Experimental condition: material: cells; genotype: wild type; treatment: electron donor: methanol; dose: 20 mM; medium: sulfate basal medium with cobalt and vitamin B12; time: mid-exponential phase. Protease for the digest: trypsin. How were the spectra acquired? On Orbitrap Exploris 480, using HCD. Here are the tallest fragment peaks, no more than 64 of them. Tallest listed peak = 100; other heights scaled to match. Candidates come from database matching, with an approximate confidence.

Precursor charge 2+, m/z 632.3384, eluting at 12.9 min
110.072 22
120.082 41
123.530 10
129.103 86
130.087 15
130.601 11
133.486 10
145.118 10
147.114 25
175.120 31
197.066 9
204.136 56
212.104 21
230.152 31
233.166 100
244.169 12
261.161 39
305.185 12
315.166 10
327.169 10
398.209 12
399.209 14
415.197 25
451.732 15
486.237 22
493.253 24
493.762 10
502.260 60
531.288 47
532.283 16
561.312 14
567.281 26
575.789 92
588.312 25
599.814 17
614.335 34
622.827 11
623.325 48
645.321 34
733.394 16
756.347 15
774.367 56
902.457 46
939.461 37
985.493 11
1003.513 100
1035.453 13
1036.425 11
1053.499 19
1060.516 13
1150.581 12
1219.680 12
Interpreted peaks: 147.114 y1, 204.136 y2, 531.288 y5, 645.321 y6, 774.367 y7, 902.457 y8, 451.732 y8++, 1003.513 y9, 502.260 y9++, 1150.581 y10, 575.789 y10++, 261.161 b2, 733.394 b6, 129.103 y1-H2O, 130.087 y1-NH3, 315.166 y3-H2O, 756.347 y7-H2O, 985.493 y9-H2O, 493.253 y9-H2O++, 567.281 y10-NH3++, 233.166 a2, 623.325 p-H2O++, 212.104 int(NP), 230.152 int(TK), 120.082 immonium F
Candidate peptides:
  LFTKENPTEGK (almost certain)
Mods: none | Molecular formula: C56H90N14O19 | Precursor error: +9.2 ppm | Matched intensity: 70% | Protein: Glutamine--tRNA ligase (glnS, A0A4P6I5M8) | Order taken from the database: P7-E9